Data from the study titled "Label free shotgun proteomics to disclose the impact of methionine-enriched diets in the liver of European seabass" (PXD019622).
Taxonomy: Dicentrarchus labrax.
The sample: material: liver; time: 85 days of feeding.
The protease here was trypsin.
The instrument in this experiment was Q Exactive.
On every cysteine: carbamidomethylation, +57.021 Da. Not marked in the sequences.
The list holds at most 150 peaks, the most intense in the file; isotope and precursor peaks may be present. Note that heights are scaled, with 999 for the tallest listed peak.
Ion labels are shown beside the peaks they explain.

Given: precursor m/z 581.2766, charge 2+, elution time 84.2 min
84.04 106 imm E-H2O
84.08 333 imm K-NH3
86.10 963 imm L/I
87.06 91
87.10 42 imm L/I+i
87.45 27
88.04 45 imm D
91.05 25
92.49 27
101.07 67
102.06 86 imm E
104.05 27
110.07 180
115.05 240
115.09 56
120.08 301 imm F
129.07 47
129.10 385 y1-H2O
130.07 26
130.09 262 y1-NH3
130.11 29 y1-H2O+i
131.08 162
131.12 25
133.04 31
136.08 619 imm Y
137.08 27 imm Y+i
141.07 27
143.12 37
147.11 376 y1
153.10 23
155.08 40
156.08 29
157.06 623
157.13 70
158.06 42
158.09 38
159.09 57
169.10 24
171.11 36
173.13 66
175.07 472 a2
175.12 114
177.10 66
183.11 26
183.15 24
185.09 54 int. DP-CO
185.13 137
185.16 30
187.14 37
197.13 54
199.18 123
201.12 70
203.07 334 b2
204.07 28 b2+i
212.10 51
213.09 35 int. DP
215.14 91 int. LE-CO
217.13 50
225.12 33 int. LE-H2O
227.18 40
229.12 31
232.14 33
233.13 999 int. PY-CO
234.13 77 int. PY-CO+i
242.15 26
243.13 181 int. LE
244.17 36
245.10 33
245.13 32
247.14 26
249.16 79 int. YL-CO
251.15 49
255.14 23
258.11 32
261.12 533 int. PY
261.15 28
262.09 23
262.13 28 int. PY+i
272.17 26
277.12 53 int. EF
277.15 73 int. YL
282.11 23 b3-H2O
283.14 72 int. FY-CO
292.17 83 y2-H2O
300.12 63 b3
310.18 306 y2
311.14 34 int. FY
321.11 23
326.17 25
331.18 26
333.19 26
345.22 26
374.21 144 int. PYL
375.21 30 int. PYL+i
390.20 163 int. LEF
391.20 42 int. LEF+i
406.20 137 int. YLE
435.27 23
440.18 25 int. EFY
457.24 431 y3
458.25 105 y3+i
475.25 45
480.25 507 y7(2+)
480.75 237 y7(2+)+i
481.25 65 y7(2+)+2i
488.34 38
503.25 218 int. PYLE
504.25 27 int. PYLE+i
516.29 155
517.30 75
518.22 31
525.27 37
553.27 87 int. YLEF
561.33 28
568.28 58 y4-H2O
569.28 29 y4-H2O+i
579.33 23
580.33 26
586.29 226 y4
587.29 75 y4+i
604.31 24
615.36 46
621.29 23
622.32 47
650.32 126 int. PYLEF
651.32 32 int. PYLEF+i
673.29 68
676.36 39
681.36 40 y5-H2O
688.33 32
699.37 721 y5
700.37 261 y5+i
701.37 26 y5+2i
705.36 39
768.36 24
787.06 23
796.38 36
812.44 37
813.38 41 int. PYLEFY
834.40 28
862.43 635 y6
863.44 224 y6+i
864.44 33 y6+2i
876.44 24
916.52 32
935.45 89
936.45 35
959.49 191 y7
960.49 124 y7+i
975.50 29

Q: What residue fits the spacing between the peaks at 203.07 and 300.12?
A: Subtraction gives 97.05, which matches the residue mass of proline (P) (97.05).

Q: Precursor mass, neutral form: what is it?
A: Taking the proton mass 1.00728 off the m/z and then multiplying by 2 gives 1160.539 Da.

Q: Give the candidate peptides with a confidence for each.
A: SDPYLEFYK
Chance of being right: 0.99

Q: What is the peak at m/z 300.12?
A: Peak m/z 300.12 -> b3: the first 3 residues (SDP), charge 1+.